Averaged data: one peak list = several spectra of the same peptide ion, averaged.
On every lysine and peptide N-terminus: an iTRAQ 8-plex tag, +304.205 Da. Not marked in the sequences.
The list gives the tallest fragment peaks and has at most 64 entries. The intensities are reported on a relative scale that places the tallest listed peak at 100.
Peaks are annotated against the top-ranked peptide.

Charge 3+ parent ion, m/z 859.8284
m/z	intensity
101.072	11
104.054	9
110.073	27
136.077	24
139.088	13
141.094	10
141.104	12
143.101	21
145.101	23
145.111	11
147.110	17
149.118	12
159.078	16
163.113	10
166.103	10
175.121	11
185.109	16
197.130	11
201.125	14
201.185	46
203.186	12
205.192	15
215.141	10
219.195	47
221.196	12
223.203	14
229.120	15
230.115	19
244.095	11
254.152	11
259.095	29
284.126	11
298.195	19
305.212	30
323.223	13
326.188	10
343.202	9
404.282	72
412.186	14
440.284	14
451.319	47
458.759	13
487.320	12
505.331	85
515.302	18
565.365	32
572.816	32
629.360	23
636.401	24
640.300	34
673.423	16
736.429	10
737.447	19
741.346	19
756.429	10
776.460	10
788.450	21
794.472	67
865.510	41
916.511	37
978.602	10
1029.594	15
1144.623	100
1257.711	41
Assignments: 1144.623 is b8, 505.331 is b2, 404.282 is b1, 794.472 is y5, 451.319 is y1, 1257.711 is b9, 865.510 is y6, 916.511 is b6, 640.300 is internal PADQID, 565.365 is y2, 305.212 is intact tag, 636.401 is y3, 788.450 is b5, 230.115 is internal TGA, 737.447 is y4, 159.078 is internal TG, 673.423 is b4, 1029.594 is b7, 229.120 is internal ID, 412.186 is internal PADQ, 201.125 is internal ID-CO, 487.320 is b2-H2O, 284.126 is internal PAD, 197.130 is internal IT-H2O, 244.095 is internal DQ, 101.072 is imm(Q), 215.141 is internal IT, 978.602 is y7, 776.460 is y5-H2O, 343.202 is internal ITGA
Ranked matches: {"VTPADQIDIITGALAGTANK": "99%"}
PTMs: only the fixed ones
Monoisotopic mass: 2576.4635 Da
Share of listed intensity explained: 59%
Backbone bonds with an ion: 15 of 19
From protein: Acetylglutamate kinase (argB, P0A6C8)
Taxon: Escherichia coli

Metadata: Species of origin: Escherichia coli. Peptide fragmentation: HCD.